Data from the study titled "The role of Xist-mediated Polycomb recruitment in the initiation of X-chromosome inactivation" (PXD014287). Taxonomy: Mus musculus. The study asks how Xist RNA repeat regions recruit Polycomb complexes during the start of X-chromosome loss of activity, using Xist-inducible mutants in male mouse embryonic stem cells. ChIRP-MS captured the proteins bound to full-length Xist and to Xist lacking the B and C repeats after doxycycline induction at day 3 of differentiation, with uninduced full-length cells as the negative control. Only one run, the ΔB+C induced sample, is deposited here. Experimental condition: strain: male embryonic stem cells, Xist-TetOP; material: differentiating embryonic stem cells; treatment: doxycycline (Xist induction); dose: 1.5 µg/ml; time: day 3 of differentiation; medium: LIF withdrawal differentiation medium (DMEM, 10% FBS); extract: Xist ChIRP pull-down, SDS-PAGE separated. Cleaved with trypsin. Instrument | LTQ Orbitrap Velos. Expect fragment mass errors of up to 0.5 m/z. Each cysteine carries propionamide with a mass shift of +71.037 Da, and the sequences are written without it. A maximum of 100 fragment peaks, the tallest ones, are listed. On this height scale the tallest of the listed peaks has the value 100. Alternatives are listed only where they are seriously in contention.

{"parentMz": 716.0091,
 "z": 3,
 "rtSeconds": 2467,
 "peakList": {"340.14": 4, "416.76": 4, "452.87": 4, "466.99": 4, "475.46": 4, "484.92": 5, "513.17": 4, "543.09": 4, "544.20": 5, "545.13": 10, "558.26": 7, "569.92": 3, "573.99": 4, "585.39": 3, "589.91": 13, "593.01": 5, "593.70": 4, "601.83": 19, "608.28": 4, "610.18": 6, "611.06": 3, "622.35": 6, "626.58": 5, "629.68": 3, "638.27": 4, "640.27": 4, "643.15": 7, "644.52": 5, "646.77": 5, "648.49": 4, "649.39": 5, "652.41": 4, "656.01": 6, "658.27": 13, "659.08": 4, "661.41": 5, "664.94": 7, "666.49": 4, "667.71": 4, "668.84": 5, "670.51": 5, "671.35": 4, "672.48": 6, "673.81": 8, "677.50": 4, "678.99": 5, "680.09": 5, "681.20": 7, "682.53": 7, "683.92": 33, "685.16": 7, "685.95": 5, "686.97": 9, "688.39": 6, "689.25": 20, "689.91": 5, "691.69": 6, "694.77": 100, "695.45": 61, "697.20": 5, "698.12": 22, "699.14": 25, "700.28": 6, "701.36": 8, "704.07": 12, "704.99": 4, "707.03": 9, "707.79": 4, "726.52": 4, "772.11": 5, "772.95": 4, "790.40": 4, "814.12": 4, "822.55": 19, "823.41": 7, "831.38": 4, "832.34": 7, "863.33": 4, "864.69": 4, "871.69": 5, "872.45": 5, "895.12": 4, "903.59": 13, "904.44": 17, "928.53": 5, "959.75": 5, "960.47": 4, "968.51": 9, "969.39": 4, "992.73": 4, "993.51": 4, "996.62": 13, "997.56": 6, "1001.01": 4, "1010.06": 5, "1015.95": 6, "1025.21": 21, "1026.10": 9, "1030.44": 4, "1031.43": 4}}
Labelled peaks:
589.91	y11++
658.27	b12++ or y12++
683.92	y19+++
695.45	y7
701.36	b7-NH3
822.55	y15++
903.59	y9
968.51	b9
969.39	b9 M+1
996.62	y18++
1025.21	y19++
Peptide candidates: {"PGGQYTNLHFQAHSM[Oxidation]GLGSK": "99%"}
Mods: oxidation on M15
Chemical formula: C93H140N28O29S
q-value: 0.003
Specificity: one end was not made by the enzyme
Order not fixed by the main ion series: G3-Y5, T6-H9, F10-Q11, A12-H13, S14-K20